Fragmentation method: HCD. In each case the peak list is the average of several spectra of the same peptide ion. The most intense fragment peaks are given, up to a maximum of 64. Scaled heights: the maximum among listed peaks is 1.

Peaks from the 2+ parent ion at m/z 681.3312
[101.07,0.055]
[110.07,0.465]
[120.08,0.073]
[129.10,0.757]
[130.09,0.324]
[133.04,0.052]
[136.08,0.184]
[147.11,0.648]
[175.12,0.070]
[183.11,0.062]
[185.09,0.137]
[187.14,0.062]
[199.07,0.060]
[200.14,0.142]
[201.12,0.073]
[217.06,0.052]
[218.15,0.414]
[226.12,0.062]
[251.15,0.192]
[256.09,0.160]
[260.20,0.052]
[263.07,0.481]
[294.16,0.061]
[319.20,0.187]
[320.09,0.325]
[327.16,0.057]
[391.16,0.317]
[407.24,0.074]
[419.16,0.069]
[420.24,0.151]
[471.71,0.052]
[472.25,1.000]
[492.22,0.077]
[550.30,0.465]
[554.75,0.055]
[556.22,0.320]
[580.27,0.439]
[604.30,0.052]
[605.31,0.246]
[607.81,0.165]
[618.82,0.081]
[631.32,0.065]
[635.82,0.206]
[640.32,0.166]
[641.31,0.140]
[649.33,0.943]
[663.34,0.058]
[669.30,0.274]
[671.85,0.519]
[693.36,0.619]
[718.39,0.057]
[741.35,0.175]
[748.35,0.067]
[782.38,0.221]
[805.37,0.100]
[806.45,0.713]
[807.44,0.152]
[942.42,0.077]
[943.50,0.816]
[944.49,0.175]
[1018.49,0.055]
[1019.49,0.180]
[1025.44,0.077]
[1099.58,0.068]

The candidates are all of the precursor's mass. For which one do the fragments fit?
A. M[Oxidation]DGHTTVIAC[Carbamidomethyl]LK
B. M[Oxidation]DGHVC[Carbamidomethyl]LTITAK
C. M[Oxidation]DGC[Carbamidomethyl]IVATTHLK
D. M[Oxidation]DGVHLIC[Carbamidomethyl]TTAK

D, namely M[Oxidation]DGVHLIC[Carbamidomethyl]TTAK. b and y ions matched: 9 for A, 10 for B, 7 for C and 20 for D.

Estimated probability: 0.99
Marked peaks: immonium H 110.07 | y1-H2O 129.10 | y1-NH3 130.09 | immonium C(cam) 133.04 | y1 147.11 | b2-CH4SO 199.07 | y2-H2O 200.14 | y2-NH3 201.12 | y2 218.15 | int. HL 251.15 | b3-CH4SO 256.09 | b2 263.07 | int. GVH 294.16 | y3 319.20 | b3 320.09 | a4 391.16 | int. GVHL 407.24 | b4 419.16 | y4 420.24 | b8^2 471.71 | y8^2 472.25 | b5-CH4SO 492.22 | y10^2 550.30 | b5 556.22 | y5 580.27 | b6-CH4SO 605.31 | y11^2 607.81 | a6 641.31 | parent-CH4SO^2 649.33 | b6 669.30 | y6 693.36 | b7-CH4SO 718.39 | b7 782.38 | y7 806.45 | b8 942.42 | y8 943.50 | y8+i 944.49 | b9-H2O 1025.44 | y10 1099.58